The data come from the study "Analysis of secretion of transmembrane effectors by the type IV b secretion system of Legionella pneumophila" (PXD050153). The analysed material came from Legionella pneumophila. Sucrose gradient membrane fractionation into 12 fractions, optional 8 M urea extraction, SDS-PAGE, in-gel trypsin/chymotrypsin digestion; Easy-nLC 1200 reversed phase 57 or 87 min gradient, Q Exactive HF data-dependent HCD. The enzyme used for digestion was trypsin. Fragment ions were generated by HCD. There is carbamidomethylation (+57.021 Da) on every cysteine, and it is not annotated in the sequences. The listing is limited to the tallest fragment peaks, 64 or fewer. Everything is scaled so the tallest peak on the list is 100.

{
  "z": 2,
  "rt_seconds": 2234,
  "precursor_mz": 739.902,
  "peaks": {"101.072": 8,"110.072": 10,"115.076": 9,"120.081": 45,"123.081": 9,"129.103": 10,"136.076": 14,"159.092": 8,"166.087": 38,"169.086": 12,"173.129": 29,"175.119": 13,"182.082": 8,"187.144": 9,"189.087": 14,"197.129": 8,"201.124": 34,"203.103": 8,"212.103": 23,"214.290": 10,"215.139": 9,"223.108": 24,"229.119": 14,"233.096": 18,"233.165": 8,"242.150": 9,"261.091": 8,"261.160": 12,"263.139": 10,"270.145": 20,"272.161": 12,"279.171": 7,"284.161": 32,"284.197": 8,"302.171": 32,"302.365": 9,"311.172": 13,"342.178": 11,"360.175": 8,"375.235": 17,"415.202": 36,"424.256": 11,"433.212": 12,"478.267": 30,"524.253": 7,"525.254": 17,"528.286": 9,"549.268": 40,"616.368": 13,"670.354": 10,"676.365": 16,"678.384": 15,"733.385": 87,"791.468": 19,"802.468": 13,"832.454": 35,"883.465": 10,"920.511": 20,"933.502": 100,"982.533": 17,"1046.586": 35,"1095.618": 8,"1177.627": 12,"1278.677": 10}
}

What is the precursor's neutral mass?
M = (m/z − 1.00728) × 2 = 1477.789 Da.

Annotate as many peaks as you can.
173.129: a2+ | 175.119: y1+ | 187.144: internal LT-CO | 197.129: internal LT-H2O | 201.124: b2+ | 215.139: internal LT | 233.096: internal TM | 284.161: b3-H2O+ | 302.171: b3+ | 375.235: y3+ | 415.202: b4-H2O+ | 433.212: b4+ | 528.286: b5-H2O+ | 676.365: y6+ | 733.385: y7+ | 832.454: y8+ | 933.502: y9+ | 1046.586: y10+ | 1177.627: y11+ | 1278.677: y12+

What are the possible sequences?
SLTMITVGSVDSIR - firm

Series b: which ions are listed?
b2, b3 and b4.

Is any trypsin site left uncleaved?
Missed sites: 0.